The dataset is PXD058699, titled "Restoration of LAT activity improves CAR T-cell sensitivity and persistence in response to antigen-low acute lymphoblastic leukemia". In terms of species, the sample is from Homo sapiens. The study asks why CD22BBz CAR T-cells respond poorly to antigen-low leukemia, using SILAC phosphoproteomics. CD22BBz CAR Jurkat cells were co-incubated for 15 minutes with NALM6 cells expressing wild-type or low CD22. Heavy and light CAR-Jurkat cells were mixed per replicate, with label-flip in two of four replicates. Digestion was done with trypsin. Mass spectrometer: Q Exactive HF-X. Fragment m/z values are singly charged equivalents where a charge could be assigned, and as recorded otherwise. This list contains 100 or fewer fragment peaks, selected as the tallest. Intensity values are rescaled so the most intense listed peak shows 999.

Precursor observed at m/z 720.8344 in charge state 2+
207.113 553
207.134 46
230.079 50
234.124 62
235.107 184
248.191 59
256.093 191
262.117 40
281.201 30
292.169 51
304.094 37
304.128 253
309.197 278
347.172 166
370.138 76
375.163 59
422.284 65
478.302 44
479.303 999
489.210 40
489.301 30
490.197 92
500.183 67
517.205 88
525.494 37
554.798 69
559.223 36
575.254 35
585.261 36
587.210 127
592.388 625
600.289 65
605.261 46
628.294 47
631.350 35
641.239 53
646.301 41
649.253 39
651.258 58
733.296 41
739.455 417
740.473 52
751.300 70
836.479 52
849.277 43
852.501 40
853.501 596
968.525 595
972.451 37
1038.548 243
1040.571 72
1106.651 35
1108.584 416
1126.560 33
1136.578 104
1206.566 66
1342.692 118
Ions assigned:
- 309.20: y2 +QR(+6.02)
- 422.28: y3 +I
- 479.30: y4 +G
- 592.39: y5 +I
- 739.46: y6 +F
- 853.50: y7 +N
- 968.53: y8 +D
- 1206.57: y10 +S(+79.97)A
- 235.11: b2 +SF
- 849.28: b7
- 292.17: y2-NH3
- 836.48: y7-NH3
- 1108.58: y10-H3PO4
- 554.80: y10-H3PO4^2
- 304.13: b3-H3PO4
- 375.16: b4-H3PO4
- 490.20: b5-H3PO4
- 751.30: b7-H3PO4
- 207.11: a2
- 230.08: internal DN
- 234.12: internal NF-CO
- 262.12: internal NF
Ranking:
- SFS(+79.97)ADNFIGIQR(+6.02)	99%
Formula: C54[13C]6H92N17O22P; Calculated mass: 1439.6542 Da; Matched intensity: 71%; Bond coverage: 8 of 11; Taxon: Homo sapiens; Measured neutral mass: 1439.654 Da